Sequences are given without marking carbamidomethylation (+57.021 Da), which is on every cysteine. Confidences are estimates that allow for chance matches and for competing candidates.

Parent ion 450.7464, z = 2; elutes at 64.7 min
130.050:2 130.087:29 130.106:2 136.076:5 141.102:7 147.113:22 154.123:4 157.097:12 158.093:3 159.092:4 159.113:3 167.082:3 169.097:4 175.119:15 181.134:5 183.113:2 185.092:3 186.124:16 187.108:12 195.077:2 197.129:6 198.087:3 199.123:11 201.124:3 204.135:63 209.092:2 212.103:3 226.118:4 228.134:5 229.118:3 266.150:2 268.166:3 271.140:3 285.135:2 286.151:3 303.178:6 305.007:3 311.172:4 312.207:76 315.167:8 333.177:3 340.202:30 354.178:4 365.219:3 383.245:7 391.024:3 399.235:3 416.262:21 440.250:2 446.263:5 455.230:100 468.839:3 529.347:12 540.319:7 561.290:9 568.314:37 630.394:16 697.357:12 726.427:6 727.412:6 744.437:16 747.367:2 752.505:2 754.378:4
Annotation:
y1 +K	147.113
y2 +G	204.135
y3 +E	333.177
y4 +L	446.263
y5 +D	561.290
b4	340.202
b5 +D	455.230
b6 +L	568.314
b7 +E	697.357
b8 +G	754.378
y1-NH3	130.087
y2-H2O	186.124
y2-NH3	187.108
y3-H2O	315.167
b3-NH3	266.150
a6	540.319
internal-DL-CO	201.124
internal-DL	229.118
Peptide call: GPKGDLEGK
Confidence in the match: doubtful, 35%
Could also be: GPKGDLGEK (doubtful, 15%); GPKGDIGEK (doubtful, 15%)
Measured neutral mass: 899.478 Da

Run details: The origin of the sample is Homo sapiens. Recorded for this sample: treatment: no cross-linker; extract: anti-CCT antibody immunoprecipitation. Protease: trypsin. Setup: Q Exactive HF, HCD.